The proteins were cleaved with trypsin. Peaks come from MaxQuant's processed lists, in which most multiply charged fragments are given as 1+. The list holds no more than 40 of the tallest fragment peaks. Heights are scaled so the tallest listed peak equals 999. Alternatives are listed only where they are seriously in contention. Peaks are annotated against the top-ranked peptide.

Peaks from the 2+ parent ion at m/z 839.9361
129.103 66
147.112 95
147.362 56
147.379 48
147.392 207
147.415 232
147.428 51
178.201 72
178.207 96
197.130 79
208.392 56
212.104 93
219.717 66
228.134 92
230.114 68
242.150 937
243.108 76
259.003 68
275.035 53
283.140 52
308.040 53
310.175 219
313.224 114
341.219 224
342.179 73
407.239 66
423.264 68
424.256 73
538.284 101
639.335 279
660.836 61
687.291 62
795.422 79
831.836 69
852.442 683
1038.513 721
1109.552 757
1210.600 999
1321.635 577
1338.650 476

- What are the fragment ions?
  147.112: y1 +K, 310.175: y2 +Y, 423.264: y3 +I, 538.284: y4 +D, 639.335: y5 +T, 795.422: y7 +GV, 852.442: y8 +G, 1038.513: y10 +GE, 1109.552: y11 +A, 1210.600: y12 +T, 1338.650: y13 +Q, 242.150: b3 +GAL, 341.219: b4 +V, 129.103: y1-H2O, 1321.635: y13-NH3, 660.836: y13-H2O^2, 313.224: a4, 212.104: internal QT-H2O, 228.134: internal VQ, 230.114: internal QT

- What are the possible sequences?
  GALVQTAGEGGVTDIYK
Confidence: 99%
Could also be: none found

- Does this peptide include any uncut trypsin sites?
  Zero missed sites.

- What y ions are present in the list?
  y1, y2, y3, y4, y5, y7, y8, y10, y11, y12 and y13.

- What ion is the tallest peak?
  The ion at m/z 1210.600 is y12, corresponding to the last 12 residues (TAGEGGVTDIYK), charge 1+.